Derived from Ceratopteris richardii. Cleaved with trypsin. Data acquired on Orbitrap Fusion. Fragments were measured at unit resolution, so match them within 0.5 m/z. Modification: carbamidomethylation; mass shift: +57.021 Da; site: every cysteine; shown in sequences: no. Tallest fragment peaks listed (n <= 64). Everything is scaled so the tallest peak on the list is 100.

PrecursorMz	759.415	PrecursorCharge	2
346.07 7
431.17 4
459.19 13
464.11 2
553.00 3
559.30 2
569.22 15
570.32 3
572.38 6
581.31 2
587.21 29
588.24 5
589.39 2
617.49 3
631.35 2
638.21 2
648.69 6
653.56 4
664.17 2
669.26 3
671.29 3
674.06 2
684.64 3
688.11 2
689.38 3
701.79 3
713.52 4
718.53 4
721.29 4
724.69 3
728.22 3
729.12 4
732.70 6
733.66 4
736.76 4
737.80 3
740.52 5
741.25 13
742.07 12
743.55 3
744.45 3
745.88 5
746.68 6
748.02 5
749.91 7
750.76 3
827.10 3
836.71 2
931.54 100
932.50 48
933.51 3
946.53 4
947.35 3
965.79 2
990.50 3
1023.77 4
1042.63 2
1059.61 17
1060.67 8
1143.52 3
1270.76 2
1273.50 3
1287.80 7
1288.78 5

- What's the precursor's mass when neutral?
  The calculation (m/z − 1.00728) × 2 returns 1516.815 Da.

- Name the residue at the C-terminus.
  K (lysine).

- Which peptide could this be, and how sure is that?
  TEDLQPYVLNVVK
Match confidence: confident

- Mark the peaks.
  m/z 931.54: y8
m/z 932.50: y8 iso1
m/z 587.21: b5
m/z 1059.61: y9
m/z 569.22: b5-H2O
m/z 459.19: b4 or y4
m/z 1060.67: y9 iso1
m/z 1287.80: y11
m/z 346.07: b3
m/z 572.38: y5
m/z 1288.78: y11 iso1
m/z 588.24: b5 iso1
m/z 946.53: b8
m/z 431.17: a4
m/z 947.35: b8 iso1
m/z 1270.76: y11-NH3
m/z 559.30: a5

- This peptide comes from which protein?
  Aspartate aminotransferase (KP509_20G012700, A0A8T2SEZ2), residues 96 to 108; number of other genes with the same peptide: 2.

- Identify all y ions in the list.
  y5, y8, y9 and y11.